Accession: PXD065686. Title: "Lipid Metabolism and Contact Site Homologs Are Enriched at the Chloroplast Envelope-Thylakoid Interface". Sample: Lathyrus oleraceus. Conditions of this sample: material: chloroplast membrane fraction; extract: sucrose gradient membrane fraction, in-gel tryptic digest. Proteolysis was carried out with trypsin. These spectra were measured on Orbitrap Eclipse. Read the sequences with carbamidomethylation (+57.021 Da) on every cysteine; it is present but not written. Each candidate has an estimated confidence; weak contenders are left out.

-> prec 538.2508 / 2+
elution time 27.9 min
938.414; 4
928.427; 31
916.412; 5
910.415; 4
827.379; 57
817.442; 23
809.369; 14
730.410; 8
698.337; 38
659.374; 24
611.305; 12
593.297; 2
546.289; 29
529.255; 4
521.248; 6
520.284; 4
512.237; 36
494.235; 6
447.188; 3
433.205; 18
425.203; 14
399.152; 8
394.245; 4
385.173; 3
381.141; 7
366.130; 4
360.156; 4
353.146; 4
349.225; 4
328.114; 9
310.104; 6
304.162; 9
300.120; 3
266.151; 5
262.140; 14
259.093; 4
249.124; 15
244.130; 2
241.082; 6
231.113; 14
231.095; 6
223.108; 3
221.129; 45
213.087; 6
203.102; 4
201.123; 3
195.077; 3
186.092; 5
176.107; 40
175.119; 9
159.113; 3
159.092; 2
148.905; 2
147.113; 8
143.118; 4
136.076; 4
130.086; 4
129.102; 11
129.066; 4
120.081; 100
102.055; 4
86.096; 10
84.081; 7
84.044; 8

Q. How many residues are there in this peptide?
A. 9 residues long.

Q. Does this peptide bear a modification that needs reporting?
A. None.

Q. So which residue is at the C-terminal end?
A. Lysine, i.e. K.

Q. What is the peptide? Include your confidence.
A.
* FTESVSYDK	99%

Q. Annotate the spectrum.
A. y1 147.113 | y2 262.140 | y3 425.203 | y4 512.237 | y5 611.305 | y6 698.337 | y7 827.379 | y8 928.427 | b2 249.124 | y1-H2O 129.102 | y1-NH3 130.086 | y2-H2O 244.130 | y5-H2O 593.297 | y7-H2O 809.369 | y8-H2O 910.415 | b2-H2O 231.113 | b3-H2O 360.156 | b4-H2O 447.188 | a2 221.129 | internal SYD 366.130 | immonium E-H2O 84.044 | immonium K-NH3 84.081 | immonium E 102.055 | immonium F 120.081 | immonium Y 136.076